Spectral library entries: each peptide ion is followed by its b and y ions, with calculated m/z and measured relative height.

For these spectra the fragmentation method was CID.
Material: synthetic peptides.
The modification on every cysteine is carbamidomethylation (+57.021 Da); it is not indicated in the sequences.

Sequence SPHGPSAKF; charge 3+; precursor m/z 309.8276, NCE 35
147.5943; 1 y2²⁺,
161.5791; 1 b3²⁺,
166.0863; 13 y1,
185.0921; 3 b2,
190.0899; 2 b4²⁺,
238.6162; 12 b5²⁺,
275.1552; 44 y5²⁺,
282.1323; 5 b6²⁺,
322.1510; 5 b3,
365.2183; 12 y3,
372.1954; 16 y7²⁺,
379.1725; 7 b4,
381.6983; 8 b8²⁺,
420.7218; 100 y8²⁺,
452.2504; 19 y4,
476.2252; 1 b5,
549.3031; 3 y5,
606.3246; 1 y6,
634.2944; 1 b7

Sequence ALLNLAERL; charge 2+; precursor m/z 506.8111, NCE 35
185.1284; 18 b2,
288.2030; 15 y2,
298.2125; 14 b3,
301.1870; 1 y5²⁺,
358.2085; 1 y6²⁺,
412.2554; 16 b4,
414.7505; 43 y7²⁺,
417.2456; 25 y3,
441.2638; 100 b8²⁺,
471.2926; 4 y8²⁺,
488.2827; 83 y4,
525.3395; 29 b5,
596.3766; 9 b6,
601.3668; 19 y5,
715.4097; 44 y6,
725.4192; 6 b7,
828.4938; 33 y7,
881.5203; 12 b8,
941.5778; 1 y8

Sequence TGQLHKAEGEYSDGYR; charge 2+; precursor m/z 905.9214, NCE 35
287.1350; 3 b3,
338.1823; 1 y2,
395.2037; 36 y3,
400.2191; 2 b4,
433.2299; 1 b8²⁺,
461.7407; 1 b9²⁺,
510.2307; 3 y4,
537.2780; 21 b5,
538.2200; 2 y9²⁺,
597.2627; 6 y5,
637.7860; 4 y11²⁺,
651.3097; 1 b12²⁺,
665.3729; 24 b6,
706.3155; 24 y12²⁺,
708.8231; 2 b13²⁺,
736.4100; 12 b7,
737.3339; 3 b14²⁺,
760.3260; 19 y6,
762.8575; 13 y13²⁺,
818.8655; 4 b15²⁺,
826.8868; 2 y14²⁺,
855.3975; 4 y15²⁺,
865.4526; 23 b8,
889.3687; 9 y7,
922.4741; 2 b9,
946.3901; 34 y8,
1051.5167; 14 b10,
1075.4327; 34 y9,
1146.4698; 100 y10,
1214.5801; 6 b11,
1274.5648; 51 y11,
1301.6121; 2 b12,
1411.6237; 20 y12,
1416.6390; 44 b13,
1473.6605; 2 b14,
1524.7078; 3 y13,
1636.7238; 4 b15

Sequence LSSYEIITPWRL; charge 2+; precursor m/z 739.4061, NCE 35
288.1554; 2 b3,
288.2030; 2 y2,
451.2187; 1 b4,
474.2823; 2 y3,
514.3004; 1 y8²⁺,
571.3351; 90 y4,
580.2613; 9 b5,
595.8320; 1 y9²⁺,
639.3481; 3 y10²⁺,
672.3828; 100 y5,
673.8588; 61 b11²⁺,
682.8641; 1 y11²⁺,
693.3454; 23 b6,
785.4669; 44 y6,
806.4294; 35 b7,
898.5509; 21 y7,
907.4771; 24 b8,
1004.5299; 1 b9,
1027.5935; 10 y8,
1190.6093; 5 b10,
1190.6569; 5 y9,
1277.6888; 4 y10,
1346.7103; 1 b11,
1364.7208; 1 y11

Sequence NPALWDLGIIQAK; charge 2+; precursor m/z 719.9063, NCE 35
212.1030; 5 b2,
218.1499; 3 y2,
283.1401; 19 b3,
315.2027; 1 y6²⁺,
346.2085; 11 y3,
396.2242; 24 b4,
429.2582; 1 y8²⁺,
459.2926; 29 y4,
522.2979; 2 y9²⁺,
572.3766; 13 y5,
578.8398; 1 y10²⁺,
582.3035; 11 b5,
614.3585; 3 y11²⁺,
629.3981; 43 y6,
662.8848; 17 y12²⁺,
697.3304; 15 b6,
742.4822; 20 y7,
810.4145; 17 b7,
857.5091; 47 y8,
867.4359; 9 b8,
980.5200; 22 b9,
1043.5884; 100 y9,
1093.6040; 17 b10,
1156.6725; 31 y10,
1221.6626; 7 b11,
1227.7096; 5 y11,
1292.6997; 5 b12,
1324.7623; 1 y12

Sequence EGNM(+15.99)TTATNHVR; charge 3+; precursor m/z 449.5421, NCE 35
175.1190; 5 y1,
187.0713; 2 b2,
206.1268; 1 y3²⁺,
263.1483; 7 y4²⁺,
274.1874; 4 y2,
301.1143; 2 b3,
313.6721; 28 y5²⁺,
349.1906; 67 y6²⁺,
399.7145; 100 y7²⁺,
411.2463; 10 y3,
450.2383; 35 y8²⁺,
523.7560; 25 y9²⁺,
525.2892; 7 y4,
537.2195; 1 b10²⁺,
549.1973; 2 b5,
580.7775; 30 y10²⁺,
586.7537; 3 b11²⁺,
609.2882; 6 y11²⁺,
626.3369; 7 y5,
650.2450; 1 b6,
697.3740; 11 y6,
721.2821; 1 b7,
798.4217; 1 y7

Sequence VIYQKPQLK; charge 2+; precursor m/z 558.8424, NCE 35
213.1598; 9 b2,
243.1577; 1 y4²⁺,
260.1969; 2 y2,
307.2052; 1 y5²⁺,
316.6920; 1 b5²⁺,
365.2183; 1 b6²⁺,
371.2345; 1 y6²⁺,
376.2231; 4 b3,
388.2554; 1 y3,
429.2476; 1 b7²⁺,
452.7662; 100 y7²⁺,
485.3082; 32 y4,
504.2816; 4 b4,
509.3082; 25 y8²⁺,
613.4032; 21 y5,
632.3766; 4 b5,
729.4294; 1 b6,
741.4617; 14 y6,
857.4880; 2 b7,
904.5251; 46 y7,
970.5720; 6 b8,
1017.6091; 1 y8

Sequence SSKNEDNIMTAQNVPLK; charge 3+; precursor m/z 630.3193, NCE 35
179.1284; 1 y3²⁺,
209.1082; 1 b4²⁺,
260.1969; 4 y2,
303.1663; 5 b3,
331.1430; 1 b6²⁺,
349.7134; 2 y6²⁺,
357.2496; 79 y3,
385.2320; 7 y7²⁺,
388.1645; 7 b7²⁺,
417.2092; 1 b4,
435.7558; 16 y8²⁺,
444.7065; 12 b8²⁺,
456.3181; 16 y4,
501.2761; 20 y9²⁺,
510.2267; 17 b9²⁺,
546.2518; 5 b5,
560.7506; 12 b10²⁺,
570.3610; 13 y5,
596.2692; 11 b11²⁺,
660.2985; 10 b12²⁺,
661.2787; 8 b6,
672.3530; 1 y12²⁺,
698.4196; 22 y6,
717.3199; 19 b13²⁺,
736.8743; 1 y13²⁺,
766.8541; 100 b14²⁺,
769.4567; 18 y7,
775.3217; 9 b7,
815.3805; 8 b15²⁺,
857.9432; 2 y15²⁺,
870.5043; 34 y8,
871.9225; 23 b16²⁺,
888.4058; 18 b8,
901.4593; 2 y16²⁺,
1001.5448; 15 y9,
1019.4462; 7 b9,
1114.6289; 1 y10,
1120.4939; 1 b10,
1191.5310; 1 b11

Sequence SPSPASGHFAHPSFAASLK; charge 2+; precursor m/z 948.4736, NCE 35
272.1241; 1 b3,
347.2289; 3 y3,
369.1768; 1 b4,
418.2660; 3 y4,
434.7010; 1 b9²⁺,
440.2140; 1 b5,
470.2196; 1 b10²⁺,
479.2613; 1 y9²⁺,
489.3031; 4 y5,
527.2460; 1 b6,
538.7490; 1 b11²⁺,
584.2675; 1 b7,
587.2755; 1 b12²⁺,
588.3140; 1 y11²⁺,
630.7914; 1 b13²⁺,
636.3715; 5 y6,
656.8435; 6 y12²⁺,
685.3542; 3 y13²⁺,
704.3256; 2 b14²⁺,
721.3264; 8 b8,
723.4036; 6 y7,
728.8702; 8 y14²⁺,
739.8442; 6 b15²⁺,
764.3888; 3 y15²⁺,
775.3628; 13 b16²⁺,
812.9152; 100 y16²⁺,
818.8788; 13 b17²⁺,
820.4564; 80 y8,
856.4312; 84 y17²⁺,
868.3948; 14 b9,
875.4208; 28 b18²⁺,
904.9576; 7 y18²⁺,
939.4319; 56 b10,
957.5153; 18 y9,
1028.5524; 26 y10,
1076.4908; 62 b11,
1173.5436; 2 b12,
1175.6207; 28 y11,
1260.5756; 2 b13,
1312.6797; 12 y12,
1369.7012; 14 y13,
1407.6440; 5 b14,
1456.7332; 8 y14,
1478.6812; 7 b15,
1527.7703; 3 y15,
1549.7183; 8 b16,
1624.8230; 5 y16,
1636.7502; 2 b17,
1711.8551; 4 y17,
1749.8344; 1 b18

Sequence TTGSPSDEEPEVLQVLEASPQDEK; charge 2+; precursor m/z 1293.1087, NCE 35
391.1823; 2 y3,
444.2089; 1 b5,
519.2409; 2 y4,
531.2409; 1 b6,
616.2937; 46 y5,
646.2679; 4 b7,
703.3257; 50 y6,
728.3881; 1 y13²⁺,
774.3629; 34 y7,
775.3104; 12 b8,
841.4358; 2 y15²⁺,
903.4054; 53 y8,
904.3530; 34 b9,
970.4784; 2 y17²⁺,
1001.4058; 1 b10,
1016.4895; 65 y9,
1071.5078; 2 y19²⁺,
1115.5579; 39 y10,
1120.0343; 38 y20²⁺,
1130.4484; 7 b11,
1163.5503; 8 y21²⁺,
1192.0610; 10 y22²⁺,
1229.5168; 25 b12,
1242.5848; 3 y23²⁺,
1243.6165; 38 y11,
1342.6008; 15 b13,
1356.7006; 52 y12,
1455.7689; 13 y13,
1470.6594; 12 b14,
1569.7279; 22 b15,
1584.8115; 3 y14,
1681.8643; 100 y15,
1682.8119; 91 b16,
1810.9069; 18 y16,
1811.8545; 27 b17,
1882.8916; 18 b18,
1939.9495; 11 y17,
1969.9237; 13 b19

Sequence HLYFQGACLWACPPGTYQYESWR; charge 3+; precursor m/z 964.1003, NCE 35
281.1446; 1 b4²⁺,
289.1401; 1 y4²⁺,
345.1739; 1 b5²⁺,
361.1983; 1 y2,
409.2032; 1 b7²⁺,
414.2136; 1 b3,
434.7010; 1 y6²⁺,
448.2303; 2 y3,
489.2185; 1 b8²⁺,
516.2327; 1 y7²⁺,
545.7606; 1 b9²⁺,
561.2820; 1 b4,
577.2729; 2 y4,
595.2673; 1 y9²⁺,
638.8002; 4 b10²⁺,
643.7936; 2 y10²⁺,
674.3188; 11 b11²⁺,
689.3406; 2 b5,
692.3200; 100 y11²⁺,
740.3362; 10 y5,
746.3621; 4 b6,
754.3341; 25 b12²⁺,
772.3354; 15 y12²⁺,
802.8605; 3 b13²⁺,
807.8539; 4 y13²⁺,
817.3992; 4 b7,
851.3868; 2 b14²⁺,
868.3948; 3 y6,
900.8936; 7 y14²⁺,
930.4214; 6 b16²⁺,
957.4356; 1 y15²⁺,
977.4298; 2 b8,
1011.9531; 1 b17²⁺,
1031.4581; 5 y7,
1037.4509; 2 y16²⁺,
1075.9824; 1 b18²⁺,
1090.5139; 7 b9,
1132.5059; 2 y8,
1157.5140; 3 b19²⁺,
1165.5095; 1 y19²⁺,
1189.5272; 2 y9,
1222.0354; 2 b20²⁺,
1239.0437; 1 y20²⁺,
1276.5931; 5 b10,
1286.5801; 5 y10,
1320.5753; 1 y21²⁺,
1347.6302; 8 b11,
1383.6328; 28 y11,
1507.6609; 20 b12,
1543.6635; 5 y12,
1614.7006; 2 y13,
1701.7665; 1 b14,
1758.7880; 1 b15,
1800.7799; 1 y14

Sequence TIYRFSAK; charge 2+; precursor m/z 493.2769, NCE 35
147.1128; 5 y1,
215.1390; 12 b2,
218.1499; 5 y2,
267.6554; 1 b4²⁺,
304.6794; 1 y5²⁺,
305.1819; 3 y3,
378.2024; 1 b3,
386.2110; 20 y6²⁺,
420.2242; 1 b7²⁺,
442.7531; 10 y7²⁺,
452.2504; 6 y4,
534.3035; 8 b4,
608.3515; 8 y5,
681.3719; 5 b5,
768.4039; 15 b6,
771.4148; 100 y6,
839.4410; 57 b7,
884.4988; 1 y7

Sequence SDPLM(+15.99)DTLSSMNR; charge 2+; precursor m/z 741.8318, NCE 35
289.1619; 2 y2,
300.1190; 1 b3,
354.1789; 1 y6²⁺,
413.2031; 2 b4,
420.2024; 2 y3,
462.2162; 1 y8²⁺,
507.2344; 9 y4,
535.7339; 1 y9²⁺,
560.2385; 5 b5,
592.2759; 1 y10²⁺,
594.2664; 18 y5,
640.8023; 100 y11²⁺,
675.2654; 5 b6,
698.3158; 4 y12²⁺,
707.3505; 6 y6,
776.3131; 4 b7,
808.3982; 3 y7,
889.3972; 8 b8,
923.4251; 8 y8,
976.4292; 5 b9,
1063.4612; 1 b10,
1070.4604; 8 y9,
1183.5446; 1 y10,
1194.5017; 1 b11,
1280.5973; 1 y11,
1308.5447; 1 b12